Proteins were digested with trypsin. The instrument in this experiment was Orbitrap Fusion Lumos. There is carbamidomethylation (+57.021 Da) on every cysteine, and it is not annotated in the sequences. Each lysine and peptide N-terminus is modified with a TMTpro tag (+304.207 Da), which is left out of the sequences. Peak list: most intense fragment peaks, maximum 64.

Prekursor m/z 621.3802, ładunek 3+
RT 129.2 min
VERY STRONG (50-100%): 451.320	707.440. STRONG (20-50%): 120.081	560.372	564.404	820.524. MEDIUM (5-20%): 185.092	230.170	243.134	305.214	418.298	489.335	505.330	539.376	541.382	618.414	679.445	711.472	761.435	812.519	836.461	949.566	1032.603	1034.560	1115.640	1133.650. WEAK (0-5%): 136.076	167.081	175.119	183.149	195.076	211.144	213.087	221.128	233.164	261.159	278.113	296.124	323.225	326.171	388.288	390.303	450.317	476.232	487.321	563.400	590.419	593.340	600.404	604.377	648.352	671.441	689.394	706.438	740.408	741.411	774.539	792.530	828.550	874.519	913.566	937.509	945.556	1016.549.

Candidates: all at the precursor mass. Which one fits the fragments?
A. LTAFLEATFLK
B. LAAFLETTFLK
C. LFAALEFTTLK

B - LAAFLETTFLK.

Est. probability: 0.99
Peaks accounted for: 707.440 (b4) | 451.320 (y1) | 560.372 (b3) | 564.404 (y2) | 820.524 (b5) | 120.081 (immonium F) | 711.472 (y3) | 949.566 (b6) | 418.298 (b1) | 489.335 (b2) | 679.445 (a4) | 305.214 (whole tag) | 1133.650 (b8-H2O) | 812.519 (y4) | 1032.603 (b7-H2O) | 243.134 (int(LE)) | 233.164 (int(FL-CO)) | 913.566 (y5) | 390.303 (a1) | 792.530 (a5) | 261.159 (int(FL))